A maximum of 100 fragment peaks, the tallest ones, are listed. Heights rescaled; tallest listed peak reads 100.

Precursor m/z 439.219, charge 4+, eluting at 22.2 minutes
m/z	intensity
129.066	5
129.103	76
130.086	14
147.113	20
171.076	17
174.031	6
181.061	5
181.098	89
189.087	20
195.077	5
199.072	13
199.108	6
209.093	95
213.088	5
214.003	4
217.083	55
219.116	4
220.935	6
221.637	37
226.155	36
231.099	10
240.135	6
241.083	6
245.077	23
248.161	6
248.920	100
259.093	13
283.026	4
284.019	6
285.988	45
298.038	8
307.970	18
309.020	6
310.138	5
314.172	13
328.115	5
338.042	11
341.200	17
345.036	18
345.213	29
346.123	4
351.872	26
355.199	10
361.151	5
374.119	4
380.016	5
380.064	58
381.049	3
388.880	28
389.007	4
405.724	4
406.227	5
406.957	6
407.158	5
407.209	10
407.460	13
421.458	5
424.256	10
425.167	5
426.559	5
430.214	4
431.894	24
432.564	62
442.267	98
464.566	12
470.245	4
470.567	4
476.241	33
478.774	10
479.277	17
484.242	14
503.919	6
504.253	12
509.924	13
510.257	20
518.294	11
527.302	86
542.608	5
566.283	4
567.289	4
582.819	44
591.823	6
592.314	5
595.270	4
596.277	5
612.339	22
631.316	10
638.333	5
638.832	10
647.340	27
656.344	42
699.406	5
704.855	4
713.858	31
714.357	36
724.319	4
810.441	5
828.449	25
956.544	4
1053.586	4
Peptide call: EPTDEEPKEEKPPTK
Est. probability: 0.99
Elemental formula: C75H120N18O30 | Monoisotopic mass: 1752.8418 Da | Intensity explained: 52% | From protein: X antigen family member 2 (XAGE2, Q96GT9) | Position in protein: 28-42 | Species: Homo sapiens | Neutral mass: 1752.847 Da
Matched peaks: y1-H2O at 129.103, y1-NH3 at 130.086, y1 at 147.113, a2 at 199.108, b2-H2O at 209.093, y4^2 at 221.637, y2 at 248.161, b3-H2O at 310.138, int. TDE-H2O at 328.115, y6-H2O^2 at 341.200, y3 at 345.213, int. TDE at 346.123, y9^3 at 351.872, int. EPK at 355.199, int. DEE at 374.119, y7-H2O^2 at 405.724, y14^4 at 406.957, y14^4 M+1 at 407.209, y14^4 M+2 at 407.460, y4-H2O at 424.256, b4-H2O at 425.167, y4 at 442.267, y12^3 at 476.241, y8^2 at 478.774, int. EEPK at 484.242, y13^3 at 509.924, y13^3 M+1 at 510.257, y9-H2O^2 at 518.294, y9^2 at 527.302, y10-H2O^2 at 582.819, y10^2 at 591.823, int. PKEEK at 612.339, y11-H2O^2 at 647.340, y11^2 at 656.344, y6 at 699.406, y12-H2O^2 at 704.855, y12^2 at 713.858, y12^2 M+1 at 714.357, y7-H2O at 810.441, y7 at 828.449, y8 at 956.544, y9 at 1053.586

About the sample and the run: The origin of the sample is Homo sapiens. The experiment used HCD for fragmentation.